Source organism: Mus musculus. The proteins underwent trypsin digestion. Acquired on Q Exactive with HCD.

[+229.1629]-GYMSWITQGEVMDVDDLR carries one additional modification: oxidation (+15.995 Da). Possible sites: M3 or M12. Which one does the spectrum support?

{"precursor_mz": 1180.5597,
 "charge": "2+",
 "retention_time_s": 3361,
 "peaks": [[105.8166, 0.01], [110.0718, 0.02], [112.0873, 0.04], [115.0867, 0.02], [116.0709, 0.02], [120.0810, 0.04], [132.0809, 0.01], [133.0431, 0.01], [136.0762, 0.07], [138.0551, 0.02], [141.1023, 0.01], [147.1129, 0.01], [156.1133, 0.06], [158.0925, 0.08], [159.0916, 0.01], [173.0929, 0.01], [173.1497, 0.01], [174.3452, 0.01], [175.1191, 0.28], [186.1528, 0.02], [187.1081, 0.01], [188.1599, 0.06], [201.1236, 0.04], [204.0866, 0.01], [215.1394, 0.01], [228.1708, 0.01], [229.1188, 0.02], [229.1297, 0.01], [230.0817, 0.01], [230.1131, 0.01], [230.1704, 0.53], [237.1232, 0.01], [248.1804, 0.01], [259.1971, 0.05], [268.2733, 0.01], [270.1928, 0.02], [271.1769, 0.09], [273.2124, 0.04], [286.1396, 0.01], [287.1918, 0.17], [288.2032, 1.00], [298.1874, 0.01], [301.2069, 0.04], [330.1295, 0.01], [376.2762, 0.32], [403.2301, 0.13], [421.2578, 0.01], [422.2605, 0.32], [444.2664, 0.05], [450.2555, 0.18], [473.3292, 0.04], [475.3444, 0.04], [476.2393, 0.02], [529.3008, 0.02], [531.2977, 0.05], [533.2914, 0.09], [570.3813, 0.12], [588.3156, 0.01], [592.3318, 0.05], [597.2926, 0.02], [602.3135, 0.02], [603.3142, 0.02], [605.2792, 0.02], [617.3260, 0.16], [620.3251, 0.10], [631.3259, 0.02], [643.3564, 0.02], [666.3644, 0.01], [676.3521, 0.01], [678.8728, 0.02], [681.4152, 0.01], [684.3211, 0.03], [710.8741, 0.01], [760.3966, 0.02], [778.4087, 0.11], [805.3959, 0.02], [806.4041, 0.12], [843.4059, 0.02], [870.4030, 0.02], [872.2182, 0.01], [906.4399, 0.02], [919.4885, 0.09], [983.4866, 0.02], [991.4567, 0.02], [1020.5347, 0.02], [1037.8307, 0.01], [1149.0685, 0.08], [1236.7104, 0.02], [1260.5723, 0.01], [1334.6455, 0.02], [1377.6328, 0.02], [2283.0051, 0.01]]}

Evidence: b4 at 684.3211, b6 at 983.4866 and y12 at 1377.6328. Fits M3. Does not fit M12. M3 is the site: [+229.1629]-GYM[+15.9949]SWITQGEVMDVDDLR.

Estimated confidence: high
Fragment ions: y1 = 175.12; y2 = 288.20; y3 = 403.23; y5 = 617.33; y12 = 1377.63; b1 = 287.19; b2 = 450.26; b3 = 597.29; b4 = 684.32; b5 = 870.40; b6 = 983.49; y1-NH3 = 158.09; y2-H2O = 270.19; y2-NH3 = 271.18; b3-CH4SO = 533.29; b4-CH4SO = 620.33; b5-CH4SO = 806.40; b6-CH4SO = 919.49; b7-CH4SO = 1020.53; a1 = 259.20; a2 = 422.26; internal EV-CO = 201.12; internal IT = 215.14; internal EV = 229.12; internal TQ = 230.11; internal GEV = 286.14; internal DVD = 330.13; imm(R-NH3) = 112.09; imm(Y) = 136.08; imm(W) = 159.09; cleaved tag = 230.17